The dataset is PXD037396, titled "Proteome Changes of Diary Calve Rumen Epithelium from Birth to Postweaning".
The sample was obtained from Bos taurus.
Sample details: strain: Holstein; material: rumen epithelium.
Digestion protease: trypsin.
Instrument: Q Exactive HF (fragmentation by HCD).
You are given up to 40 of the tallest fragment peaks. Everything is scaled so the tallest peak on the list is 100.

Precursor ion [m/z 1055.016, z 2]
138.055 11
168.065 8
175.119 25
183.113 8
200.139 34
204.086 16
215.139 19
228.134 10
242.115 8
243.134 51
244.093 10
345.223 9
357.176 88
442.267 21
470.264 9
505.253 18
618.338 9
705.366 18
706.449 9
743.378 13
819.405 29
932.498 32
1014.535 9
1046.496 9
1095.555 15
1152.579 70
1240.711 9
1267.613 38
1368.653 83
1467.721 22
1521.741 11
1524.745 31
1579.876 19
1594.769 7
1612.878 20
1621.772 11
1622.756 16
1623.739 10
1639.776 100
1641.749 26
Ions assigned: 175.12 = y1, 200.14 = internal NI-CO, 215.14 = a2, 228.13 = internal NI, 243.13 = b2, 244.09 = internal EN, 345.22 = y3, 357.18 = b3, 442.27 = a4, 470.26 = b4, 505.25 = y4, 618.34 = y5, 705.37 = y6, 819.41 = y7, 932.50 = y8, 1046.50 = precursor-NH3++, 1095.56 = y9, 1152.58 = y10, 1267.61 = y11, 1368.65 = y12, 1467.72 = y13, 1524.75 = y14, 1621.77 = y15-H2O, 1622.76 = y15-NH3, 1639.78 = y15
Leading candidate: LENIN(+0.98)GVTDGYLNSLC(+57.02)AVR
Certainty: 99%
Modified residues: deamidation on N5 and carbamidomethylation on C16
Cleavages seen: 16 of 18
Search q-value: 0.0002
Source protein: Desmoplakin (DSP, E1BKT9)
Location: 763-781
Neutral mass: 2108.017 Da